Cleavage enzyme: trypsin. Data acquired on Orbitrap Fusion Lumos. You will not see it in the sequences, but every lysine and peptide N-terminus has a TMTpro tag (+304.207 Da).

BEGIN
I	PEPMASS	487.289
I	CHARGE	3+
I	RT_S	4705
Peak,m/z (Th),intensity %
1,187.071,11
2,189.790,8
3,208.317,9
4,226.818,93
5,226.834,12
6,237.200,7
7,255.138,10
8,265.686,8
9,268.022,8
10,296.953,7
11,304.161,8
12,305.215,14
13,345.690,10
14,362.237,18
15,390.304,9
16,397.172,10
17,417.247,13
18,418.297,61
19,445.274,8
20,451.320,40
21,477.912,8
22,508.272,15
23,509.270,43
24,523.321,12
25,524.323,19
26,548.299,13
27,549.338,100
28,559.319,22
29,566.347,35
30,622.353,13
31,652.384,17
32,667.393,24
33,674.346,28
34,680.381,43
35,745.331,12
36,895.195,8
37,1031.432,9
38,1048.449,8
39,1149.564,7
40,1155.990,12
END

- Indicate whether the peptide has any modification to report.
  Negative.

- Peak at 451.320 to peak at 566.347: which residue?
  The distance between the peaks is 115.027, which fits the residue mass of aspartate (D), 115.027.

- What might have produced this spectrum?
  * LMMLTDK (firm, 98%)

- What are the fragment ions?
  305.215 -> tag ion, 390.304 -> a1, 418.297 -> b1, 451.320 -> y1, 549.338 -> b2, 566.347 -> y2, 652.384 -> a3, 667.393 -> y3, 680.381 -> b3

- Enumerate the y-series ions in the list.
  y1, y2 and y3.